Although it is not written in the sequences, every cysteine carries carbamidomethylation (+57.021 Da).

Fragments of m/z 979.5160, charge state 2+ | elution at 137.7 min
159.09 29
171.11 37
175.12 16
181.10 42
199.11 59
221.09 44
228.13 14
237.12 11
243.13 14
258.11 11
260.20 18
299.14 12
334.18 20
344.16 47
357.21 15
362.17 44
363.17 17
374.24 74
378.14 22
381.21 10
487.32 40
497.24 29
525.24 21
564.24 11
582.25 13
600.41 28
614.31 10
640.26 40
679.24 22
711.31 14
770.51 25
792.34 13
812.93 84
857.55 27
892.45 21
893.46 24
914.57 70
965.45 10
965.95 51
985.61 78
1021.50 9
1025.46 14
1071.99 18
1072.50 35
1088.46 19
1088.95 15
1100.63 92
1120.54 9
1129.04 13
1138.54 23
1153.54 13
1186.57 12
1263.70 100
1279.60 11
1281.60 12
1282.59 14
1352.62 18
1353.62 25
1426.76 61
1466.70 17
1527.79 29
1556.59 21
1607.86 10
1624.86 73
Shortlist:
#1 YGIPTYYDAGSGLLINLK: 0.99
Modifications: none
Chemical formula: C92H140N20O27
Calculated mass: 1957.0197 Da
Precursor error: -1.1 ppm
Intensity explained: 64%
Neutral mass: 1957.017 Da
Order taken from the database: Y1-G2, G12-L13, L17-K18
Ions assigned:
159.09 29 ?
171.11 37 int(GI)
175.12 16 ?
181.10 42 int(PT-H2O)
199.11 59 int(PT)
221.09 44 b2
228.13 14 int(IN)
237.12 11 ?
243.13 14 ?
258.11 11 ?
260.20 18 y2
299.14 12 ?
334.18 20 b3
344.16 47 int(PTY-H2O)
357.21 15 y3-NH3
362.17 44 int(PTY)
363.17 17 ?
374.24 74 y3
378.14 22 ?
381.21 10 ?
487.32 40 y4
497.24 29 ?
525.24 21 int(PTYY)
564.24 11 ?
582.25 13 ?
600.41 28 y5
614.31 10 ?
640.26 40 int(PTYYD)
679.24 22 ?
711.31 14 ?
770.51 25 y7
792.34 13 ?
812.93 84 y15^2
857.55 27 y8
892.45 21 ?
893.46 24 ?
914.57 70 y9
965.45 10 ?
965.95 51 ?
985.61 78 y10
1021.50 9 ?
1025.46 14 ?
1071.99 18 ?
1072.50 35 ?
1088.46 19 ?
1088.95 15 ?
1100.63 92 y11
1120.54 9 ?
1129.04 13 ?
1138.54 23 ?
1153.54 13 ?
1186.57 12 ?
1263.70 100 y12
1279.60 11 ?
1281.60 12 ?
1282.59 14 ?
1352.62 18 ?
1353.62 25 ?
1426.76 61 y13
1466.70 17 ?
1527.79 29 y14
1556.59 21 ?
1607.86 10 ?
1624.86 73 y15

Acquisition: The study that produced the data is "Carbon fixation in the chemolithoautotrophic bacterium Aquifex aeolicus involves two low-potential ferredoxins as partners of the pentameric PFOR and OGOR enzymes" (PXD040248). The sample was taken from Aquifex aeolicus. The sample: strain: VF5; material: cells; medium: SME mineral medium with thiosulfate under H2/CO2; time: late exponential phase; extract: total protein extract (5% SDS), S-Trap digestion. Enzyme used for proteolysis: trypsin. Recorded with HCD fragmentation (instrument: Q Exactive).